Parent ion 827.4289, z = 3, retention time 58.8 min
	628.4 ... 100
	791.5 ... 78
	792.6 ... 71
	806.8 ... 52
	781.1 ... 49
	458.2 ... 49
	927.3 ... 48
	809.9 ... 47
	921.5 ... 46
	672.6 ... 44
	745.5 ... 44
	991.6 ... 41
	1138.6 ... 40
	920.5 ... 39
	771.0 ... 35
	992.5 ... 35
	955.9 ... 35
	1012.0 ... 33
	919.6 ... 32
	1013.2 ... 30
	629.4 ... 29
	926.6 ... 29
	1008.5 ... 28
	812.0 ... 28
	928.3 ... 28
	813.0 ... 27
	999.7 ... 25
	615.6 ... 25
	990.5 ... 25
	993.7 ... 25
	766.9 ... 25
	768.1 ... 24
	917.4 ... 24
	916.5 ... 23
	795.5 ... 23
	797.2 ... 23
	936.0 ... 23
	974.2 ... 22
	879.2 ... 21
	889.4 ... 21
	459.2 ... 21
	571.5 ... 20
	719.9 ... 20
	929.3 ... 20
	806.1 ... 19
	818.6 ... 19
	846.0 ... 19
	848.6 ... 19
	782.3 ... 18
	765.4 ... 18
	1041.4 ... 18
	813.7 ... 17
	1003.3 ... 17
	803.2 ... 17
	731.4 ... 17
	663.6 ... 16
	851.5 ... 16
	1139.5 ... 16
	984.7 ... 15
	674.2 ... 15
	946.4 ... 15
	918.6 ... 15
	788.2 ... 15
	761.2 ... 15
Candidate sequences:
1. MNLHEYQGKQLFAEYGLPVSR	secure
Monoisotopic mass: 2479.2318 Da; Precursor error: +13.3 ppm; Observed mass: 2479.265 Da
Fragment matches:
	628.4 ... 100 (y6)
	791.5 ... 78 (y7)
	792.6 ... 71 (?)
	806.8 ... 52 (?)
	781.1 ... 49 (b13 2+)
	458.2 ... 49 (y4)
	927.3 ... 48 (b15 2+)
	809.9 ... 47 (?)
	921.5 ... 46 (?)
	672.6 ... 44 (?)
	745.5 ... 44 (b12 2+)
	991.6 ... 41 (y9)
	1138.6 ... 40 (y10)
	920.5 ... 39 (y8)
	771.0 ... 35 (?)
	992.5 ... 35 (?)
	955.9 ... 35 (b16 2+)
	1012.0 ... 33 (b17 2+)
	919.6 ... 32 (?)
	1013.2 ... 30 (?)
	629.4 ... 29 (y6 isotope)
	926.6 ... 29 (?)
	1008.5 ... 28 (?)
	812.0 ... 28 (?)
	928.3 ... 28 (?)
	813.0 ... 27 (?)
	999.7 ... 25 (?)
	615.6 ... 25 (b10 2+)
	990.5 ... 25 (?)
	993.7 ... 25 (?)
	766.9 ... 25 (?)
	768.1 ... 24 (?)
	917.4 ... 24 (?)
	916.5 ... 23 (b7)
	795.5 ... 23 (?)
	797.2 ... 23 (?)
	936.0 ... 23 (?)
	974.2 ... 22 (?)
	879.2 ... 21 (?)
	889.4 ... 21 (?)
	459.2 ... 21 (y4 isotope)
	571.5 ... 20 (y5)
	719.9 ... 20 (?)
	929.3 ... 20 (?)
	806.1 ... 19 (?)
	818.6 ... 19 (?)
	846.0 ... 19 (?)
	848.6 ... 19 (?)
	782.3 ... 18 (?)
	765.4 ... 18 (?)
	1041.4 ... 18 (?)
	813.7 ... 17 (?)
	1003.3 ... 17 (?)
	803.2 ... 17 (?)
	731.4 ... 17 (?)
	663.6 ... 16 (?)
	851.5 ... 16 (?)
	1139.5 ... 16 (y10 isotope)
	984.7 ... 15 (?)
	674.2 ... 15 (?)
	946.4 ... 15 (?)
	918.6 ... 15 (?)
	788.2 ... 15 (?)
	761.2 ... 15 (?)

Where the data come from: Sample details: organism: Azotobacter chroococcum; strain: NCIMB 8003; material: cells. Proteins were cut into peptides with trypsin. Acquisition details: instrument Orbitrap Fusion, fragmentation CID. Fragments were measured at unit resolution, so match them within 0.5 m/z.